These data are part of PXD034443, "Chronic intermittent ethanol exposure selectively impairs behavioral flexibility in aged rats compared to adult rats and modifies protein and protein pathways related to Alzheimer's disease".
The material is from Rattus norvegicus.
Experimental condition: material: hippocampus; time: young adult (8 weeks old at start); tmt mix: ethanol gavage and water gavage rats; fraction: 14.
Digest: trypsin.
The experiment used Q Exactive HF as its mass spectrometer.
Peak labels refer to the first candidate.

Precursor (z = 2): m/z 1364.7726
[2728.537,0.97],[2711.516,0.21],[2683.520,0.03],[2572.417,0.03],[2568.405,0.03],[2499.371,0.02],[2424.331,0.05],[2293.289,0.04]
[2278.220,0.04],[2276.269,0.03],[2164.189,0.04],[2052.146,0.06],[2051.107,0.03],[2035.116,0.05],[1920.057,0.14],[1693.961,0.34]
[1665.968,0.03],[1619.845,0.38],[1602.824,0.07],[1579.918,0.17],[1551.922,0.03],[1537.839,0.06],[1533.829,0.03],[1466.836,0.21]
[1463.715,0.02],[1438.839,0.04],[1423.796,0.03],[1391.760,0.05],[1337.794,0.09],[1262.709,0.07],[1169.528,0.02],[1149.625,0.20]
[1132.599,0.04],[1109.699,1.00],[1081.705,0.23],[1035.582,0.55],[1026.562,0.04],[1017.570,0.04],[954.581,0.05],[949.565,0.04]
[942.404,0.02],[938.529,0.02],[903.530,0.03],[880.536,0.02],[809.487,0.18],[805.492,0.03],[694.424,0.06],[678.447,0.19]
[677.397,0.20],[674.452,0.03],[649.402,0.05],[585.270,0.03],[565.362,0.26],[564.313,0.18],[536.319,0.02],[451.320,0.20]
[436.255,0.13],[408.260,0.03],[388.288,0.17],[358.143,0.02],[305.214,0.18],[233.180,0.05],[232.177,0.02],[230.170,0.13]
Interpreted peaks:
451.320  y1 +K(tmtpro)
565.362  y2 +N
678.447  y3 +L
809.487  y4 +M
938.529  y5 +E
1035.582  y6 +P
1149.625  y7 +N
1262.709  y8 +I
1391.760  y9 +E
1619.845  y11 +PM
2052.146  y12 +K(tmtpro)
2293.289  y14 +QL
436.255  b1 +(tmtpro)-M
564.313  b2 +Q
677.397  b3 +L
1109.699  b4 +K(tmtpro)
1337.794  b6 +PM
1466.836  b7 +E
1579.918  b8 +I
1693.961  b9 +N
1920.057  b11 +PE
2051.107  b12 +M
2164.189  b13 +L
2278.220  b14 +N
1017.570  y6-H2O
1132.599  y7-NH3
1602.824  y11-NH3
2035.116  y12-NH3
2276.269  y14-NH3
408.260  a1
536.319  a2
649.402  a3
1081.705  a4
1438.839  a7
1551.922  a8
1665.968  a9
2728.537  precursor
358.143  int. PME
585.270  int. PMEIN
674.452  int. QLK(tmtpro)
305.214  tag ion
ID: (tmtpro)-MQLK(tmtpro)PMEINPEMLNK(tmtpro)
Assignment confidence: 99%
Monoisotopic mass: 2727.5307 Da
Cleavages seen: 13 of 14
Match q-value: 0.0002
Species: Rattus norvegicus
Neutral mass: 2727.531 Da
Residues whose order the peaks leave open: P5-M6